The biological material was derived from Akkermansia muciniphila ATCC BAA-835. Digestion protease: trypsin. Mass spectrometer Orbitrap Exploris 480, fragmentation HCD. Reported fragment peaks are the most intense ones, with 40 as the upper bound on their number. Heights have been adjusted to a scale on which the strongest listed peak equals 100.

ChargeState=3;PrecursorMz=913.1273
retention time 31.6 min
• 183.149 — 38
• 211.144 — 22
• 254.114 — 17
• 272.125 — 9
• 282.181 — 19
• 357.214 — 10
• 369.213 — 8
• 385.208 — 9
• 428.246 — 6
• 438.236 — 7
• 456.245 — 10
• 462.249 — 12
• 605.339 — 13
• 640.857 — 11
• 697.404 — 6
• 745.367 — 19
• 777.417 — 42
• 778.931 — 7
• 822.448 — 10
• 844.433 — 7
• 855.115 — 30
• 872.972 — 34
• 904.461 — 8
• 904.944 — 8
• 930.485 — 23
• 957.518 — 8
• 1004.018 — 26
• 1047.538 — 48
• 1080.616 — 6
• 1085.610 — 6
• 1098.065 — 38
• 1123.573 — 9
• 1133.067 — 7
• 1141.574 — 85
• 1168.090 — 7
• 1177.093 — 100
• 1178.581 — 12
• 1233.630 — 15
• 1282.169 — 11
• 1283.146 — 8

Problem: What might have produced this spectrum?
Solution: SSPIASTSFDTSYIAPVSAPAGLREGR (prob. 90%)

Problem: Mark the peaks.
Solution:
| m/z | ion |
|---|---|
| 183.149 | internal-PI-CO |
| 211.144 | internal-PI |
| 254.114 | b3-H2O |
| 272.125 | b3 |
| 282.181 | internal-PIA |
| 357.214 | a4 |
| 369.213 | internal-SPIA |
| 385.208 | b4 |
| 428.246 | y8 2+ |
| 438.236 | b5-H2O |
| 456.245 | b5 |
| 605.339 | y12 2+ |
| 640.857 | y13 2+ |
| 697.404 | y14 2+ |
| 778.931 | y15 2+ |
| 822.448 | y16 2+ |
| 855.115 | y25 3+ |
| 872.972 | y17 2+ |
| 930.485 | y18 2+ |
| 1004.018 | y19 2+ |
| 1047.538 | y20 2+ |
| 1098.065 | y21 2+ |
| 1133.067 | y22-NH3 2+ |
| 1141.574 | y22 2+ |
| 1168.090 | y23-H2O 2+ |
| 1177.093 | y23 2+ |
| 1233.630 | y24 2+ |
| 1282.169 | y25 2+ |